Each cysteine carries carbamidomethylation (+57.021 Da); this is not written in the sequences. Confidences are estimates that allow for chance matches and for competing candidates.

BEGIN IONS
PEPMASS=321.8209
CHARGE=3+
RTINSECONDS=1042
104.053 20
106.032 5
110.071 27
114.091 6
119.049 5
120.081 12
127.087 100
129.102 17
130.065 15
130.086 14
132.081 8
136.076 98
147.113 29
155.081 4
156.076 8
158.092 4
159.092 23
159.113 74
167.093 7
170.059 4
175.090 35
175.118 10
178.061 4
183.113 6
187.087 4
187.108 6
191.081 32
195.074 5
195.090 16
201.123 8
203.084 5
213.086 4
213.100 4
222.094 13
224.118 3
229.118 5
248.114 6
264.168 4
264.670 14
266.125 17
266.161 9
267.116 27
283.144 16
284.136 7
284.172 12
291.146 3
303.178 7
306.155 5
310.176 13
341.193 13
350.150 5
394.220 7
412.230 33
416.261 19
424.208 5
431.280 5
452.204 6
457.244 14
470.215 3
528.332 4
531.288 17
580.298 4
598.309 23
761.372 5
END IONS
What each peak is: 147.11: y1 +K, 284.17: y2 +H, 341.19: y3 +G, 412.23: y4 +A, 598.31: y5 +W, 761.37: y6 +Y, 203.08: b2 +AM, 129.10: y1-18, 130.09: y1-17, 266.16: y2-18, 394.22: y4-18, 291.15: y5-17(2+), 175.09: a2, 266.13: int AGH, 452.20: int WAGH, 104.05: imm. M, 110.07: imm. H, 136.08: imm. Y, 159.09: imm. W
Shortlist:
1. AMYWAGHK (confidence 0.99)
Monoisotopic mass: 962.4433 Da
Mass error: -2.5 ppm
Backbone bonds with an ion: 6 of 7
Protein match: Apolipoprotein B-100 (apoba, A0A1S3SQ44)
Species: Salmo salar
Precursor neutral mass: 962.441 Da
Order not fixed by the main ion series: A1-M2

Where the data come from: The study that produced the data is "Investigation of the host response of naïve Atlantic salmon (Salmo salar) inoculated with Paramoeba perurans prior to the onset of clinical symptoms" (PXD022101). Species of origin: Salmo salar. Experimental condition: material: blood serum. The protein sample was treated with trypsin for digestion. Spectra from Q Exactive, fragmentation method HCD.